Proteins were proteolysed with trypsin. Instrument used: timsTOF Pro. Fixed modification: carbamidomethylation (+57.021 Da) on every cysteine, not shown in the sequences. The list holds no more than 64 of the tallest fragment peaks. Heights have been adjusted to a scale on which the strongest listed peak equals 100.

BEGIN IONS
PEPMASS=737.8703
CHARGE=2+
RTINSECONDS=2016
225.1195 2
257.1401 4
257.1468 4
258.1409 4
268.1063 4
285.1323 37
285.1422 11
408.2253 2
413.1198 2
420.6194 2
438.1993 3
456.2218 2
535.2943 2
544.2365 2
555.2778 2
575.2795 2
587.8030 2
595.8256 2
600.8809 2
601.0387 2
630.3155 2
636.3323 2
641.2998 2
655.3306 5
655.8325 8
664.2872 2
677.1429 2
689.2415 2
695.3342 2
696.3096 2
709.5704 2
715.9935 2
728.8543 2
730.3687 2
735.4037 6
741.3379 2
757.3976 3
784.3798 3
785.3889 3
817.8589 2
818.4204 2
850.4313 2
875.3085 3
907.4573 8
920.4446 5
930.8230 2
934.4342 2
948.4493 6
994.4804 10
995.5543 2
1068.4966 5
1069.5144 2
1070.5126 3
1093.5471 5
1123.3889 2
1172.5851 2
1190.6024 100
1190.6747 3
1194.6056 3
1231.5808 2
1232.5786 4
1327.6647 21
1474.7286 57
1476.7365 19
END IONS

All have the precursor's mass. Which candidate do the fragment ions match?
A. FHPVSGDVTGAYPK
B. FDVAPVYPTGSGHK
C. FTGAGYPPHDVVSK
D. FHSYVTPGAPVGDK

A - FHPVSGDVTGAYPK. In terms of matched b and y ions, the counts are 12 for A, 1 for B, 1 for C and 3 for D.

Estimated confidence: high, 99%
Annotated peaks:
257.1401 → a2
285.1323 → b2
535.2943 → y5
555.2778 → int. PVSGDV
636.3323 → y6
655.3306 → y13-H2O^2+
655.8325 → y13-NH3^2+
728.8543 → prec-H2O^2+
735.4037 → y7
850.4313 → y8
907.4573 → y9
994.4804 → y10
1068.4966 → b11
1093.5471 → y11
1172.5851 → y12-H2O
1190.6024 → y12
1231.5808 → b12
1327.6647 → y13
1474.7286 → prec